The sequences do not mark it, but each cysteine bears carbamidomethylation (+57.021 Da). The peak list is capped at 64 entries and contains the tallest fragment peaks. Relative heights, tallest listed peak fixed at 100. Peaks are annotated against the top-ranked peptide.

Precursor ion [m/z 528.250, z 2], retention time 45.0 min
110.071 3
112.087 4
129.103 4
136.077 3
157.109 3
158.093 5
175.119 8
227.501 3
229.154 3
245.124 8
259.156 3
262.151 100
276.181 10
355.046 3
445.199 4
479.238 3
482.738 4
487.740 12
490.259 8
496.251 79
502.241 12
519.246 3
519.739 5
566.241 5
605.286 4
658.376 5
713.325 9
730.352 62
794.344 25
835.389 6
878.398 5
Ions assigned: {"y1": 175.119, "y2": 262.151, "y4": 490.259, "y5": 605.286, "b4": 566.241, "b6": 794.344, "y1-H2O": 157.109, "y1-NH3": 158.093, "y2-NH3": 245.124, "y7-CH4SO": 835.389, "b4-CH4SO": 502.241, "b6-CH4SO": 730.352, "a2": 276.181, "prec-CH4SO^2+": 496.251, "prec-H2O^2+": 519.246, "prec-NH3^2+": 519.739, "immonium R-NH3": 112.087}
Assignment: RFM[Oxidation]DIDSR
Estimated confidence: firm
Next best: none close
Mods: oxidation on M3
Molecular formula: C43H70N14O15S
Theoretical neutral mass: 1054.4866 Da
Matched intensity: 85%
Protein: Mitochondrial 15S rRNA processing factor CCM1 (CCM1, P48237)
Organism: Saccharomyces cerevisiae
Precursor neutral mass: 1054.485 Da

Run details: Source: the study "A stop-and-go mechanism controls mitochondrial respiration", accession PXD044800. The sample comes from Saccharomyces cerevisiae. Conditions of this sample: material: mitochondria. Protease: trypsin. The peptides were measured on Orbitrap Exploris 480.